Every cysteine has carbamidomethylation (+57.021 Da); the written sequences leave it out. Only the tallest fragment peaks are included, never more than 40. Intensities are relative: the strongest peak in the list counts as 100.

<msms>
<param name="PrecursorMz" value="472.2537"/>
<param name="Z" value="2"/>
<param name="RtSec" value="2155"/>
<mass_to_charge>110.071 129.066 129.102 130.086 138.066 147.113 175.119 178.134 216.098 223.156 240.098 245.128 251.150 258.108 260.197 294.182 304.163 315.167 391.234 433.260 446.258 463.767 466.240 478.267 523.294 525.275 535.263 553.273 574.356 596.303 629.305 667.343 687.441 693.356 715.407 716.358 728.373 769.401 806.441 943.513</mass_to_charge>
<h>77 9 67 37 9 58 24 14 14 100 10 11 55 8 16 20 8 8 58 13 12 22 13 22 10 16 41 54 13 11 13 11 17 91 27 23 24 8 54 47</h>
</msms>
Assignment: HITNSPFK
ID confidence: 99%
Modifications: none
Calculated mass: 942.4923 Da
Mass error: +0.6 ppm
Share of listed intensity explained: 69%
Protein match: Filamin (g.36524, A0A1B6GCS1)
Residues whose order the peaks leave open: T3-N4
Identified fragments:
ion	m/z
imm. H	110.071
y1-H2O	129.102
y1-NH3	130.086
y1	147.113
int. TN	216.098
a2	223.156
int. PF	245.128
b2	251.150
y2	294.182
y3	391.234
b4	466.240
y4	478.267
a5	525.275
b5-H2O	535.263
b5	553.273
y6	693.356
y7	806.441

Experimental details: Spermatostyles microdissected from seminal vesicles, sperm removed, solubilised in Laemmli buffer, separated by SDS-PAGE into 4 slices, in-gel trypsin digestion; nanoLC C18 90 min gradient on Orbitrap Fusion Lumos, data-dependent top-20 CID MS/MS. Conditions of this sample: organism: Cuerna striata; material: spermatostyles (pooled from several males); extract: SDS-PAGE gel slice, in-gel tryptic digest; fraction: gel slice 2. Protease used: trypsin. The mass spectrometer used for acquisition was Orbitrap Fusion Lumos.